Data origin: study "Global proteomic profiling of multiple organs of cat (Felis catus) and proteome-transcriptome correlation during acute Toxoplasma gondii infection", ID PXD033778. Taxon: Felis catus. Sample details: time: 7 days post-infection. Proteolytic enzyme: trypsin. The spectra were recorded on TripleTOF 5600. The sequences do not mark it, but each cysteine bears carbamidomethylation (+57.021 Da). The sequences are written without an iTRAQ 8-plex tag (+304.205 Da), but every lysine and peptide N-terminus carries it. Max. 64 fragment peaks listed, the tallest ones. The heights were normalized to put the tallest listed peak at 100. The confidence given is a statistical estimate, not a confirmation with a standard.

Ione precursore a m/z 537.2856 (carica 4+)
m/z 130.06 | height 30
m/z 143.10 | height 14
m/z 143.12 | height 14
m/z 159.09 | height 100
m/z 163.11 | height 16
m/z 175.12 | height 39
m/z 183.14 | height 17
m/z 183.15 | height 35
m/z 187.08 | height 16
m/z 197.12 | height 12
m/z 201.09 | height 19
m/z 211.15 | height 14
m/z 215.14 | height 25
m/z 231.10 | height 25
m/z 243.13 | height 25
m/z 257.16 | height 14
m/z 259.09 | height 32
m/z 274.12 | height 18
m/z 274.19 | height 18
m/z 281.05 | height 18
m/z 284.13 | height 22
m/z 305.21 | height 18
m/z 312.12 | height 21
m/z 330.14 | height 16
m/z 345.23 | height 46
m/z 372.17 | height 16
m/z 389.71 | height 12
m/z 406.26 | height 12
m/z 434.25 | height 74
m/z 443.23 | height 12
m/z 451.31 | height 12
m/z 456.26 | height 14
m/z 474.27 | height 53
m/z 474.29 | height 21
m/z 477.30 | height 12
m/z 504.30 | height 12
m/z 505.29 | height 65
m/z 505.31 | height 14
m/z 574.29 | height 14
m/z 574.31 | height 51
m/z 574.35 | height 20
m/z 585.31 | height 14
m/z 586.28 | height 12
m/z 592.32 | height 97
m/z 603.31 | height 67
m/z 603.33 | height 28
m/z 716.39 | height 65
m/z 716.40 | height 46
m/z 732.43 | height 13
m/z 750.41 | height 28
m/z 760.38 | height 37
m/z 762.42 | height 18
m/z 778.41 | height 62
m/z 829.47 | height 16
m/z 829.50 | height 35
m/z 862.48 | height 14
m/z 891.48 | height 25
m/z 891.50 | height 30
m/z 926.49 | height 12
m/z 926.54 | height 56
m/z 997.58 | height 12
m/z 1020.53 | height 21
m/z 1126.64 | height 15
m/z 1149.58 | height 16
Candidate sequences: {"EASWLEEAPLLEEAVR": 0.99}
Mods: only the fixed ones
Precursor mass error: -5.9 ppm
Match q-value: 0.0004
Observed mass: 2145.113 Da
Labelled peaks: 274.19 = y2+; 345.23 = y3+; 474.27 = y4+; 603.31 = y5+; 716.39 = y6+; 829.47 = y7+; 926.54 = y8+; 997.58 = y9+; 434.25 = b1+; 505.29 = b2+; 592.32 = b3+; 778.41 = b4+; 891.48 = b5+; 1020.53 = b6+; 1149.58 = b7+; 257.16 = y2-NH3+; 456.26 = y4-H2O+; 585.31 = y5-H2O+; 586.28 = y5-NH3+; 574.31 = b3-H2O+; 760.38 = b4-H2O+; 406.26 = a1+; 477.30 = a2+; 201.09 = internal EA; 231.10 = internal EE-CO; 259.09 = internal EE; 274.12 = internal SW; 159.09 = imm. W; 305.21 = intact tag